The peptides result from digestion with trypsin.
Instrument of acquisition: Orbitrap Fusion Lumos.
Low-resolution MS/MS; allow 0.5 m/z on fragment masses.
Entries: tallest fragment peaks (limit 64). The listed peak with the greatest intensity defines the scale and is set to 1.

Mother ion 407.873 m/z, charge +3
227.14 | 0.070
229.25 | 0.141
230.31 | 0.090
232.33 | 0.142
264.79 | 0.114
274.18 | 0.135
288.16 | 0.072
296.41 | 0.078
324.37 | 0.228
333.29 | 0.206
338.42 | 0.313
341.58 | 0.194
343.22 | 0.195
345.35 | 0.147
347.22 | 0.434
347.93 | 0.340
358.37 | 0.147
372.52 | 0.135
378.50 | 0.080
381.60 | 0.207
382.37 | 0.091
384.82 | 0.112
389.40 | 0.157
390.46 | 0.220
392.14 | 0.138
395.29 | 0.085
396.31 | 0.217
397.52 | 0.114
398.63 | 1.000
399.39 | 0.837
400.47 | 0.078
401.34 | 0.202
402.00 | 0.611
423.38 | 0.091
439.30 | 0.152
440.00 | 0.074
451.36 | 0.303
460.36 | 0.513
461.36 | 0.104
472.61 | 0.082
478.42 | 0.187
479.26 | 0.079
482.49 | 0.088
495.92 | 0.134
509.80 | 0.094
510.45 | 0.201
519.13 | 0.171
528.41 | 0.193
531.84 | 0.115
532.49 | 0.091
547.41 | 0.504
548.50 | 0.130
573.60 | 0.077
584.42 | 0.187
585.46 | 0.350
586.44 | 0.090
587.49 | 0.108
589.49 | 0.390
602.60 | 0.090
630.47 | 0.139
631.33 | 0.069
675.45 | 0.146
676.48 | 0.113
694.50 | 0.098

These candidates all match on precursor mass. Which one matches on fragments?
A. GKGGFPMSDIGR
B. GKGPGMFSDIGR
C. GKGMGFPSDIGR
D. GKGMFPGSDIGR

GKGPGMFSDIGR (B). A count of matched b and y ions gives 13 for A, 17 for B, 13 for C and 12 for D.

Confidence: 99%
Ion assignments: 232.33 is y2 | 345.35 is y3 | 460.36 is y4 | 547.41 is y5 | 694.50 is y6 | 347.93 is y6++ | 519.13 is y10++ | 528.41 is b6 | 264.79 is b6++ | 675.45 is b7 | 338.42 is b7++ | 439.30 is b9++ | 495.92 is b10++ | 402.00 is prec-H2O+++ | 461.36 is y4 13C | 548.50 is y5 13C